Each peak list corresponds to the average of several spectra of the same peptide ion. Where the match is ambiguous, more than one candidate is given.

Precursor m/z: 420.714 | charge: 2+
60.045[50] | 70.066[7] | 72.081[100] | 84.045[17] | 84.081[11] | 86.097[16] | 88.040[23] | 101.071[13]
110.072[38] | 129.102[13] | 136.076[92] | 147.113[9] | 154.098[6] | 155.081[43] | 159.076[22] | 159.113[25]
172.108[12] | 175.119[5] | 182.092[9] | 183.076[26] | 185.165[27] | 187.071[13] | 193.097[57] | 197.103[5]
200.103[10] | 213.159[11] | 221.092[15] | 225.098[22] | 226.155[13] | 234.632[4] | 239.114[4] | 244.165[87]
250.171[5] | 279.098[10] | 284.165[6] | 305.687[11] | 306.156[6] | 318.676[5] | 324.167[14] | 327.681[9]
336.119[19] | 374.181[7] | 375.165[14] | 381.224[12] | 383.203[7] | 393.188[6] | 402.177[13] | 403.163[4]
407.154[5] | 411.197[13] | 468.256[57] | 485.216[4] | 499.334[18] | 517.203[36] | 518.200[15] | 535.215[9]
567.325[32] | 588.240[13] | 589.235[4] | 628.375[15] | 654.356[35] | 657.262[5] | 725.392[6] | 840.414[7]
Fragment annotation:
147.113	y1+ +K
244.165	y2+ +P
381.224	y3+ +H
468.256	y4+ +S
234.632	y4++
567.325	y5+ +V
284.165	y5++
654.356	y6+ +S
327.681	y6++
725.392	y7+ +A
187.071	b2+ +DA
129.102	y1-H2O+
226.155	y2-H2O+
318.676	y6-H2O++
88.040	a1+
159.076	a2+
840.414	precursor+
306.156	internal-VSH-H2O
324.167	internal-VSH
411.197	internal-SVSH
60.045	imm. S
70.066	imm. P
72.081	imm. V
84.081	imm. K-NH3
110.072	imm. H
Interpretation: DASVSHPK (almost certain, 99%)
PTMs: none; Matched intensity: 48%; Bonds covered: 7 of 7

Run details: The sample material stems from Escherichia coli. These are HCD spectra.